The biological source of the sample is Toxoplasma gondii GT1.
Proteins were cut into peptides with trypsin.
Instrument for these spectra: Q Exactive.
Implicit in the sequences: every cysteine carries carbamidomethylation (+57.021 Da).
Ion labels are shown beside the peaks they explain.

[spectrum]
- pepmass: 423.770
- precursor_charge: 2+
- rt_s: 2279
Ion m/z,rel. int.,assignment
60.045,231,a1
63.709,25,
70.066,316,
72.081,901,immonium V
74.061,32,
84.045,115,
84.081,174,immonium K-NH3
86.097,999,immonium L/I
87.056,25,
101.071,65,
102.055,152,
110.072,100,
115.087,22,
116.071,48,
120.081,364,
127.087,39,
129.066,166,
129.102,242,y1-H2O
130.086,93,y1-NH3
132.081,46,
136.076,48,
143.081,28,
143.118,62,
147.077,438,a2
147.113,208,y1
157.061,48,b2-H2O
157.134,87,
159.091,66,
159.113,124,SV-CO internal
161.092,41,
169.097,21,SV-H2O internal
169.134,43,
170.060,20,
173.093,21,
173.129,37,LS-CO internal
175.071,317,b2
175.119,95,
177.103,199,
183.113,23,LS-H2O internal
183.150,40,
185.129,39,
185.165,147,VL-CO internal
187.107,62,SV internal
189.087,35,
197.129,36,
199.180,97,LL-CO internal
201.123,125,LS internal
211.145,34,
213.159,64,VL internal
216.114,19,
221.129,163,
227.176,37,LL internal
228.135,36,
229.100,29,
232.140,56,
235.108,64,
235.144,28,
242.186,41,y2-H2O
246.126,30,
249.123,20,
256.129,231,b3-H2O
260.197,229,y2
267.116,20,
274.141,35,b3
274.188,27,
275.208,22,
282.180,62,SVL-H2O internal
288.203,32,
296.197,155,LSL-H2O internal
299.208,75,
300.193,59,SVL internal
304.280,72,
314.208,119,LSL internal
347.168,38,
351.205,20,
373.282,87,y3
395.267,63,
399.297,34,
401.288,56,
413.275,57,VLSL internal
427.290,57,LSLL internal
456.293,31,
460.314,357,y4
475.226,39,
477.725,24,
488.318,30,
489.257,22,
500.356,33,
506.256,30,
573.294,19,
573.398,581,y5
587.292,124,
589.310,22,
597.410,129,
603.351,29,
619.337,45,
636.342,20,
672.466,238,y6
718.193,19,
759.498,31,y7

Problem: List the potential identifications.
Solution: SSVLSLLK [99%]

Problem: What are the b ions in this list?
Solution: b2 and b3.

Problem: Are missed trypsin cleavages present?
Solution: No missed sites.

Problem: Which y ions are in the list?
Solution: y1, y2, y3, y4, y5, y6 and y7.